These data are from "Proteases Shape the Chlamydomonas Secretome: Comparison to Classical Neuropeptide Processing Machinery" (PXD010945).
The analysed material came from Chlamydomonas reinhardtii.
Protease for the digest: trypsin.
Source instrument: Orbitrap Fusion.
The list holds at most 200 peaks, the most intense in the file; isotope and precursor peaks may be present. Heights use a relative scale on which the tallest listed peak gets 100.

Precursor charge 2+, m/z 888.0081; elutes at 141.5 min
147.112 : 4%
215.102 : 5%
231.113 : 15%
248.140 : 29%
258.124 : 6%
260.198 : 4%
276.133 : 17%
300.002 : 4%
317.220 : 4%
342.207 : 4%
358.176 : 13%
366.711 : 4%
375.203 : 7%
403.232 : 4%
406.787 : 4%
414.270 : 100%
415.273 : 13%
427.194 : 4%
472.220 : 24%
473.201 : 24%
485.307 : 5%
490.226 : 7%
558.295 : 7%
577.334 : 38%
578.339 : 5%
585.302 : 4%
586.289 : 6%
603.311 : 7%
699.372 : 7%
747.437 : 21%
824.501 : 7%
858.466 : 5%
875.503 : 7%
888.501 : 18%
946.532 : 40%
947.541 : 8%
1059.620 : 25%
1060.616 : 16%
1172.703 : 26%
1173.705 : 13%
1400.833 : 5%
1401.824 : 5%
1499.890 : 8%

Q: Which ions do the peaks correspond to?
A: 147.112 [y1] | 215.102 [internal VD] | 248.140 [a2] | 258.124 [b2-18] | 260.198 [y2] | 276.133 [b2] | 317.220 [y3] | 358.176 [b3-17] | 375.203 [b3] | 414.270 [y4] | 415.273 [y4 iso1] | 472.220 [b4-18] | 473.201 [b4-17] | 490.226 [b4] | 577.334 [y5] | 578.339 [y5 iso1] | 585.302 [b5-18] | 586.289 [b5-17] | 603.311 [b5] | 699.372 [b6-17] | 747.437 [y7] | 858.466 [y8-17] | 875.503 [y8] | 946.532 [y9] | 947.541 [y9 iso1] | 1059.620 [y10] | 1060.616 [y10 iso1] | 1172.703 [y11] | 1173.705 [y11 iso1] | 1400.833 [y13] | 1499.890 [y14]

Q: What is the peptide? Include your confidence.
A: QFVDILLAQGIYPGIK
Estimated confidence: 0.99
Other candidates: none close

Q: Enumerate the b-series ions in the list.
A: b2, b3, b4 and b5.